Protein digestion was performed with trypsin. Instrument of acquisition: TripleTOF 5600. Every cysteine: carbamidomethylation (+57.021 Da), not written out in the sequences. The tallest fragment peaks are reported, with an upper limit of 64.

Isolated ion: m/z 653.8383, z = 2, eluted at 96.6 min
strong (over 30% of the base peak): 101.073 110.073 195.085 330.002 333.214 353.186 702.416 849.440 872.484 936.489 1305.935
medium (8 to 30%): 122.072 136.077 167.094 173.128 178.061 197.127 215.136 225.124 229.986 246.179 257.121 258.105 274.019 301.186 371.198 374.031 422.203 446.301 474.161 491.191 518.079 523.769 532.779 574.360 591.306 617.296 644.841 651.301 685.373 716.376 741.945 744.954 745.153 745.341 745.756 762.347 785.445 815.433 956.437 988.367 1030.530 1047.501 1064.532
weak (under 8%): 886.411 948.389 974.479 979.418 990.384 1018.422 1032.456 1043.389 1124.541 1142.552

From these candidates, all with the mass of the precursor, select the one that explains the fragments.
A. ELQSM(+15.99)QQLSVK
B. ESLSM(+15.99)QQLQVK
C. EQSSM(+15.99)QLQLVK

A (ELQSM(+15.99)QQLSVK).

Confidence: firm, 99%
Ions assigned: 101.07 immonium Q, 215.14 a2, 225.12 b2-H2O, 246.18 y2, 333.21 y3, 353.19 b3-H2O, 371.20 b3, 446.30 y4, 491.19 internal-QSM(+15.99)Q, 523.77 y9-H2O^2+, 532.78 y9^2+, 574.36 y5, 644.84 p-H2O^2+, 702.42 y6, 849.44 y7, 872.48 y8-CH4SO, 936.49 y8, 956.44 b8-H2O, 974.48 b8, 1047.50 y9-NH3, 1064.53 y9, 1142.55 b10-H2O